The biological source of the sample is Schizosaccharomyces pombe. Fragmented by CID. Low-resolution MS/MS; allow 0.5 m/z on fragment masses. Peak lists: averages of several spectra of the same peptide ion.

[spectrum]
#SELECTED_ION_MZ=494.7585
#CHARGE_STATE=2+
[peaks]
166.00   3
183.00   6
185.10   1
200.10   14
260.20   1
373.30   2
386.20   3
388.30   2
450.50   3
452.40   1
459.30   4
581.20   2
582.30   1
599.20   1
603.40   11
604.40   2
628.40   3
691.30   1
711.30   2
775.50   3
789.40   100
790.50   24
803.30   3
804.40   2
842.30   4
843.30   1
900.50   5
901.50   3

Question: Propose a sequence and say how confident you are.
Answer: AQWDDILK
Estimated probability: 0.99

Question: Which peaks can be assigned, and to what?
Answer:
789.40	y6
790.50	y6 isotope
200.10	b2
603.40	y5
183.00	b2-NH3
900.50	y7-NH3
459.30	y7 2+
842.30	b7
386.20	b3
901.50	y7-NH3 isotope
604.40	y5 isotope
373.30	y3
711.30	b6-H2O
260.20	y2
599.20	b5-NH3
843.30	b7 isotope

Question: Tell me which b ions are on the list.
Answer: b2, b3 and b7.

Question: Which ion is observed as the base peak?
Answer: The ion y6 accounts for m/z 789.40: the last 6 residues (WDDILK), charge 1+.